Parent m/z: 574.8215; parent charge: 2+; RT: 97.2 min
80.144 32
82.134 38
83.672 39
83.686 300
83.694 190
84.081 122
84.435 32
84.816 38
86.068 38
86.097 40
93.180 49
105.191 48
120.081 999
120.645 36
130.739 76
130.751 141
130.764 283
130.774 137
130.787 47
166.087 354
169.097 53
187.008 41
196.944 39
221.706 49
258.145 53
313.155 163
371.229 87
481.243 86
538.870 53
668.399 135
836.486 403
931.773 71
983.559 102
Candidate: KELPLSPAFF (near certain, 99%)
Formula: C57H85N11O14; Monoisotopic mass: 1147.6277 Da; Mass error: +0.6 ppm; Explained intensity: 59%; Backbone bonds with an ion: 5 of 9; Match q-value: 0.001; Measured neutral mass: 1147.628 Da; Order not shown by the fragments: K1-E2, P4-S6, P7-A8
Ions assigned: 84.081 -> imm K-17; 86.097 -> imm L/I; 120.081 -> imm F; 166.087 -> y1; 169.097 -> PA internal; 258.145 -> b2; 313.155 -> y2; 371.229 -> b3; 481.243 -> y4; 668.399 -> b6; 836.486 -> b8; 983.559 -> b9

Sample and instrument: The sample was taken from Homo sapiens. The sample: material: leukemic blasts; clinical group: acute myeloid leukemia; extract: MHC class I peptides. No digest: the peptides were measured without adding a protease. The instrument was Q Exactive HF.